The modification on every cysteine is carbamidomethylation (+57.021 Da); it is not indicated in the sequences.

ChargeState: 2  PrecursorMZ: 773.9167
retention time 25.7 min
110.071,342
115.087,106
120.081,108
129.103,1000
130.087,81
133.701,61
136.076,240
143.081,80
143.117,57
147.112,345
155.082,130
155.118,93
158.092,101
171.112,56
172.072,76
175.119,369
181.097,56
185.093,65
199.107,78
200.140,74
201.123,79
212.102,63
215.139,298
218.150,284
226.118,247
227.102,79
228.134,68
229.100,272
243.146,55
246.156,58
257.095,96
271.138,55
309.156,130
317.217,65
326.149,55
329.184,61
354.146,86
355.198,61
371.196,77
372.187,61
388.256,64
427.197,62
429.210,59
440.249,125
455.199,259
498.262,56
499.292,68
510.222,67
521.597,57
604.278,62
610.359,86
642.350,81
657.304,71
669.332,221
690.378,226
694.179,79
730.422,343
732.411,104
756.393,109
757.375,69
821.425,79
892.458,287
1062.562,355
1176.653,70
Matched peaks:
- 129.10: y1-H2O
- 1062.56: y12
- 147.11: y1
- 892.46: y10
- 218.15: y2
- 226.12: b2-NH3
- 690.38: y8
- 130.09: y1-NH3
- 201.12: y2-NH3
- 821.43: y9
- 371.20: int AEIG
- 200.14: y2-H2O
- 317.22: y3
- 388.26: y4
- 372.19: b3
- 329.18: int GTAV
- 243.15: b2
Top candidate: (carb)-KAEIGIAMGSGTAVAK
Assignment confidence: secure, 99%
Modifications: carbamylation on the N-terminus | Monoisotopic mass: 1545.8185 Da | Mass error: +0.2 ppm | Cleavages seen: 10 of 15 | Observed mass: 1545.819 Da

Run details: Derived from Homo sapiens. The proteins underwent trypsin digestion. MS/MS fragmentation: HCD.